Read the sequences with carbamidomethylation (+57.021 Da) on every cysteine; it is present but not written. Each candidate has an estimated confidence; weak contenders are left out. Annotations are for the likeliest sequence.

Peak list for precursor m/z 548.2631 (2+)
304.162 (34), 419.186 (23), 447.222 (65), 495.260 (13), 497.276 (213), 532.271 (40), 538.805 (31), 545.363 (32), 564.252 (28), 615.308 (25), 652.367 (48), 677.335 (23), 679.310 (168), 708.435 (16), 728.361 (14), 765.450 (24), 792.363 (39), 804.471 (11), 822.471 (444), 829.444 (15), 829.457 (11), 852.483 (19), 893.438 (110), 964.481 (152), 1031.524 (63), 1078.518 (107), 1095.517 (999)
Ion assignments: 304.162 -> y2, 419.186 -> y3, 532.271 -> y4, 679.310 -> y5, 893.438 -> y6, 447.222 -> y6²⁺, 964.481 -> y7, 564.252 -> b4, 677.335 -> b5, 792.363 -> b6, 615.308 -> y5-CH4SO, 829.444 -> y6-CH4SO, 728.361 -> b6-CH4SO, 1095.517 -> precursor
Proposed peptide: MAK[hydroxyisobutyryl]M[Oxidation]IDER
Conf.: 0.90
Alternatives: none in contention
PTMs: hydroxyisobutyrylation on K3 and oxidation on M4; Formula: C44H78N12O16S2; Error: +1.5 ppm; Explained intensity: 63%; Backbone bonds with an ion: 6 of 7; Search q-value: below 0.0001; Protein match: Vinculin (Vcl, Q64727); Protein positions: 171-178; Order not shown by the fragments: E7-R8

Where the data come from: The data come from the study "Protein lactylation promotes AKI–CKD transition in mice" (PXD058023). This sample is of Mus musculus origin. Recorded for this sample: material: kidney. The digesting enzyme was trypsin. Instrument used: timsTOF Pro. The software merged each recognised isotope cluster into one peak at charge 1.